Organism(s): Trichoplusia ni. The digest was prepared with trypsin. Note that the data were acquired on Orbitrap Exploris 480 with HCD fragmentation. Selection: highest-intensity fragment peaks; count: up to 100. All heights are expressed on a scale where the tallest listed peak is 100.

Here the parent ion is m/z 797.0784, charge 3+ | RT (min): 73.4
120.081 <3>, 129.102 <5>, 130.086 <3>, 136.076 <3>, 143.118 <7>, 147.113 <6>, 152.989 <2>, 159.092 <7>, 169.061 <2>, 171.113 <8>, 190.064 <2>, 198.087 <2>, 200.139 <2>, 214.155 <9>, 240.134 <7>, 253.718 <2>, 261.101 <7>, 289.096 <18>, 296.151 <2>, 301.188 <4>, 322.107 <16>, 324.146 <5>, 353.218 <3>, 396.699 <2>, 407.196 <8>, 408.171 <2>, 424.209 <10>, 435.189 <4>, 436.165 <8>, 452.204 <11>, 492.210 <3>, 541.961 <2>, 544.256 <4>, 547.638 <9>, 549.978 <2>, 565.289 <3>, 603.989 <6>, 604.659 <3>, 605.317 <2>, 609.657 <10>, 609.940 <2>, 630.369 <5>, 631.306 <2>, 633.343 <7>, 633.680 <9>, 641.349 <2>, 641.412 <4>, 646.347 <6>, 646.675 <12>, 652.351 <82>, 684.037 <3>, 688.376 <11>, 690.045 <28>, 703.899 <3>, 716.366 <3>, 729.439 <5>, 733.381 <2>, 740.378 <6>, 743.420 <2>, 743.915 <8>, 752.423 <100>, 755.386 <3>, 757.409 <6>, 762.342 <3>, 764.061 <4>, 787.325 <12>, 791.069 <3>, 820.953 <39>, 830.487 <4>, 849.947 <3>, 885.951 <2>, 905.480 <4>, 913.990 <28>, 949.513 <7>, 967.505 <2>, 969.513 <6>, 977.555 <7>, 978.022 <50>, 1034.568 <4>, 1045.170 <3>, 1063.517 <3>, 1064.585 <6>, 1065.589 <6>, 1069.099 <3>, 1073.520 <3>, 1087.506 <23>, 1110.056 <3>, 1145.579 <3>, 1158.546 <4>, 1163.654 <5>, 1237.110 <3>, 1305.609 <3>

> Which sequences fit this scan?
VAC(triox)IGAWHPSRVSFTVARAGQK
Assignment confidence: high

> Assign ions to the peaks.
147.11 (y1) | 630.37 (y6) | 729.44 (y7) | 830.49 (y8) | 977.56 (y9) | 1064.59 (y10) | 1163.65 (y11) | 703.90 (y13^2) | 752.42 (y14^2) | 820.95 (y15^2) | 913.99 (y16^2) | 949.51 (y17^2) | 978.02 (y18^2) | 1034.57 (y19^2) | 690.05 (y19^3) | 1110.06 (y20^2) | 740.38 (y20^3) | 1145.58 (y21^2) | 171.11 (b2) | 322.11 (b3) | 435.19 (b4) | 492.21 (b5) | 129.10 (y1-H2O) | 130.09 (y1-NH3) | 743.42 (y14-H2O^2) | 743.92 (y14-NH3^2) | 905.48 (y16-NH3^2) | 969.51 (y18-NH3^2) | 143.12 (a2) | 407.20 (a4) | 791.07 (prec-H2O^3) | 296.15 (internal WH-CO) | 324.15 (internal WH) | 452.20 (internal GAWH) | 120.08 (imm. F) | 159.09 (imm. W) | 1065.59 (y10 iso1)